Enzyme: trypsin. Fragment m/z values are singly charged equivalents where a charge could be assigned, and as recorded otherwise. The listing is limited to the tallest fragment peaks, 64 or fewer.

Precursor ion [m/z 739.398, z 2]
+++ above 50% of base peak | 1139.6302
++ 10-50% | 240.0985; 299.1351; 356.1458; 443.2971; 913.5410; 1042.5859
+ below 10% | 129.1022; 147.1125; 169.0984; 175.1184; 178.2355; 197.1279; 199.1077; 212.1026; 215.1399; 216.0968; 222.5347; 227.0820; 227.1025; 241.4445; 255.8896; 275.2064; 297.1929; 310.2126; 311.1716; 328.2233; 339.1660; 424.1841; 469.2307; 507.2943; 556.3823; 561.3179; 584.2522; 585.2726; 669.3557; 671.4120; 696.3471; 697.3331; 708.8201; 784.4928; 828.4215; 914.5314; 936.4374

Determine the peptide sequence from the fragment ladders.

Precursor m/z 739.398 at 2+ works out to 1476.781 Da neutral mass.

Reading the y ions from the C-terminus, with water plus a proton (19.018) as the start:
y1 147.1125: +128.0947 = K
y2 275.2064: +128.0939 = K
y4 443.2971: +168.0907 = possibly A + P
y5 556.3823: +113.0852 = L/I
y6 671.4120: +115.0297 = D
y7 784.4928: +113.0808 = L/I
y8 913.5410: +129.0482 = E
y9 1042.5859: +129.0449 = E
y10 1139.6302: +97.0443 = P
From: last y ion; to: whole peptide (MH+); difference: 338.16 = an unresolved gap

b ions, from the N-terminus, starting at a proton (1.007):
b? 240.0985: +239.0912 = an unresolved gap
b? 339.1660: +99.0675 = V

These singly charged ions give only part of the sequence: [239.0912 Da]VPEELDL[168.0907 Da]KK. Any L could be I.

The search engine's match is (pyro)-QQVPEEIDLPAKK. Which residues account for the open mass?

(pyro)-QQ weighs 239.091, for the gap of 239.0912.
PA weighs 168.090, for the gap of 168.0907.
Calculated mass 1476.782 Da; observed 1476.781 Da.

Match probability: 99%
Explained peaks:
* 129.10 = y1-H2O
* 147.11 = y1
* 169.10 = internal PA
* 197.13 = internal VP
* 199.11 = internal PE-CO
* 212.10 = a2
* 227.10 = internal PE
* 240.10 = b2
* 275.21 = y2
* 297.19 = internal PAK
* 311.17 = a3
* 339.17 = b3
* 356.15 = internal PEE
* 443.30 = y4
* 469.23 = internal PEEI
* 556.38 = y5
* 561.32 = y10-H2O 2+
* 584.25 = internal PEEID
* 671.41 = y6
* 784.49 = y7
* 913.54 = y8
* 1042.59 = y9
* 1139.63 = y10